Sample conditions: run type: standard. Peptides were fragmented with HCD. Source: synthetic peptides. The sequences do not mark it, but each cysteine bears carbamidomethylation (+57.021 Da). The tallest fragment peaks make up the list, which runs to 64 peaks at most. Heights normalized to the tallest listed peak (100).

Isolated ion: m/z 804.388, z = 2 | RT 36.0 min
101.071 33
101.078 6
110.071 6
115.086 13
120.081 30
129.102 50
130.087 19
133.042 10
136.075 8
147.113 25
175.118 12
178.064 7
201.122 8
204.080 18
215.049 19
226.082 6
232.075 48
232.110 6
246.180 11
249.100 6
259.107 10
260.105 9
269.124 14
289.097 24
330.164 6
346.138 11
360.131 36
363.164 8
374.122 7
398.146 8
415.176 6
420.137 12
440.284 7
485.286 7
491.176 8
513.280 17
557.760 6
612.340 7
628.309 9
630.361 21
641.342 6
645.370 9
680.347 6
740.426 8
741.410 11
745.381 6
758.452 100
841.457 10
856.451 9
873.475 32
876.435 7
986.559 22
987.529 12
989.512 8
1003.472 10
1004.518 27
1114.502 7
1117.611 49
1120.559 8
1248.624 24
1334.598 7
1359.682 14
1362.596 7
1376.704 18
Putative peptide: ACQMMLDIRNEVK [0.99]
Mods: only the fixed ones
Formula: C65H114N20O21S3
Share of listed intensity explained: 63%
Cleavages seen: 9 of 12
Observed mass: 1606.761 Da
Residues the ladder does not order: A1-C2, R9-E11
Ion assignments: 758.452 is y6; 129.102 is y1-H2O; 1117.611 is y9; 232.075 is b2; 360.131 is b3; 101.071 is immonium Q; 873.475 is y7; 147.113 is y1; 1248.624 is y10; 289.097 is CQ internal; 986.559 is y8; 130.087 is y1-NH3; 1376.704 is y11; 204.080 is a2; 513.280 is IRNE internal; 1359.682 is y11-NH3; 420.137 is CQM internal; 246.180 is y2; 133.042 is immonium C(cam); 645.370 is y5; 856.451 is y7-NH3; 260.105 is QM internal; 491.176 is b4; 1334.598 is a11; 1362.596 is b11; 680.347 is y11-NH3^2; 232.110 is QM-CO internal